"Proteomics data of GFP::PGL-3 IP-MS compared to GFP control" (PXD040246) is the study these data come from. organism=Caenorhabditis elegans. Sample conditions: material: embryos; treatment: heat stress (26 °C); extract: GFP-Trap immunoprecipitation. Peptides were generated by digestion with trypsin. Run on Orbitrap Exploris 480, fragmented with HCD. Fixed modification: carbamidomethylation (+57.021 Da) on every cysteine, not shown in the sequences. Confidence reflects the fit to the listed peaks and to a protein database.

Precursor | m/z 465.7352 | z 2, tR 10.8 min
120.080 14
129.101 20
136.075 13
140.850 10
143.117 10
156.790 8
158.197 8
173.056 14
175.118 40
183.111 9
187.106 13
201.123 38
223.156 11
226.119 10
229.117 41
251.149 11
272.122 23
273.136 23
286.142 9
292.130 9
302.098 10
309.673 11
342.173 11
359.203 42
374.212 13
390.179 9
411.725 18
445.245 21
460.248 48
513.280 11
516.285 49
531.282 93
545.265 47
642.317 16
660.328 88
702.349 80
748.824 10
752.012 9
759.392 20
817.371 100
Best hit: IDGEAAAQR, probability 99%
Modified residues: none
Formula: C37H63N13O15
Error: -0.9 ppm
Explained intensity: 42%
Backbone bonds with an ion: 7 of 8
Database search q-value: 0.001
From protein: OCIA domain-containing protein (CELE_F48C1.6, O01572)
Protein's organism: Caenorhabditis elegans
Assigned peaks:
175.118,y1
374.212,y3
445.245,y4
516.285,y5
702.349,y7
817.371,y8
229.117,b2
286.142,b3
201.123,a2
272.122,int. EAA
302.098,int. DGE
342.173,int. AAAQ